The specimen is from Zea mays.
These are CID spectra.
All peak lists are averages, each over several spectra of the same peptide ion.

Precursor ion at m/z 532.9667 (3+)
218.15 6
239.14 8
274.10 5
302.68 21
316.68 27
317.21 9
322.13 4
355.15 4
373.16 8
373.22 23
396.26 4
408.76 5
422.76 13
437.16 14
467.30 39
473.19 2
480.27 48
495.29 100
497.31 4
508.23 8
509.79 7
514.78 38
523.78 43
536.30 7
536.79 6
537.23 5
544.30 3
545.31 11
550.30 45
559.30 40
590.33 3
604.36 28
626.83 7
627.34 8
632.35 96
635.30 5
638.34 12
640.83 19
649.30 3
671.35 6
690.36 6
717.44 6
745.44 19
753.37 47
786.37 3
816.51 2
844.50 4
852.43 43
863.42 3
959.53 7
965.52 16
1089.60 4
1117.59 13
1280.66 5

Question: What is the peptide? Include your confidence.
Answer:
1) VRPAAHLVDSAYVAK (confidence 0.99)

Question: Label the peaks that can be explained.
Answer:
y2+ 218.15
b2-NH3+ 239.14
int. DSA 274.10
b6++ 316.68
y3+ 317.21
int. SAY 322.13
int. VDSA 373.16
b7++ 373.22
b8++ 422.76
int. DSAY 437.16
a5+ 467.30
y4+ 480.27
b5+ 495.29
b10-H2O++ 514.78
b10++ 523.78
b11-H2O++ 550.30
b11++ 559.30
a6+ 604.36
b6+ 632.35
y6+ 638.34
b12++ 640.83
y13++ 671.35
b13++ 690.36
a7+ 717.44
b7+ 745.44
y7+ 753.37
a8+ 816.51
b8+ 844.50
y8+ 852.43
b9+ 959.53
y9+ 965.52
a11+ 1089.60
b11+ 1117.59
b12+ 1280.66

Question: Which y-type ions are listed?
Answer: y2, y3, y4, y6, y7, y8, y9 and y13.

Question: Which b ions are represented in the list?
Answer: b5, b6, b7, b8, b9, b10, b11, b12 and b13.

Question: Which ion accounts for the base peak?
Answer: The ion b5+ accounts for m/z 495.29: the first 5 residues (VRPAA), charge 1+.